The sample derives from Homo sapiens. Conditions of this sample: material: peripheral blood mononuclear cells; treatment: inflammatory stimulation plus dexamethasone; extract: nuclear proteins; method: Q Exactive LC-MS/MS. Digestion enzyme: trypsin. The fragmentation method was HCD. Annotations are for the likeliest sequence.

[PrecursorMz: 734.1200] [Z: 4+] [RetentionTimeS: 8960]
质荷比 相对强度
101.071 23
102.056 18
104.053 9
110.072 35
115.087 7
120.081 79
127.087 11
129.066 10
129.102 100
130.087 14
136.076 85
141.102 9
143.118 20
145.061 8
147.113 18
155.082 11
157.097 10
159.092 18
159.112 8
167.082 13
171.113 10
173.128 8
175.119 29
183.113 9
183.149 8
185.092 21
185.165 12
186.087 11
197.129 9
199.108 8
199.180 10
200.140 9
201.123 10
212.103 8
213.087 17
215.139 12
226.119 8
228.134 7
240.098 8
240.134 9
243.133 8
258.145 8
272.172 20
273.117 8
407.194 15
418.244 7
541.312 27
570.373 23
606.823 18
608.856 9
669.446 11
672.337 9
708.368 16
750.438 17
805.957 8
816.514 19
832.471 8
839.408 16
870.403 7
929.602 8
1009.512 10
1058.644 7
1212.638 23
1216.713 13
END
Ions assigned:
- y1 +R, 175.119
- y2 +P, 272.172
- y5 +GKI, 570.373
- y6 +V, 669.446
- y7 +F, 816.514
- y8 +I, 929.602
- y9 +E, 1058.644
- y11 +GT, 1216.713
- y11++, 608.856
- y14++ +PSV, 750.438
- b9, 870.403
- y15-H2O++, 805.957
- int(GGP), 212.103
- int(VGT-H2O), 240.134
- int(VGT), 258.145
- int(PPPD), 407.194
- Imm-Q, 101.071
- Imm-E, 102.056
- Imm-F, 120.081
- Imm-Y, 136.076
Shortlist:
* YGGPPPDSVYSGQQ[+0.9840]PSVGTEIFVGKIPR (40%)
* YGGPPPDSVYSGQ[+0.9840]QPSVGTEIFVGKIPR (40%)
* YGGPPPDSVYSGQQPSVGTEIFVGKIPR selected as M+1 (10%)
From protein: Heterogeneous nuclear ribonucleoprotein Q (SYNCRIP, O60506)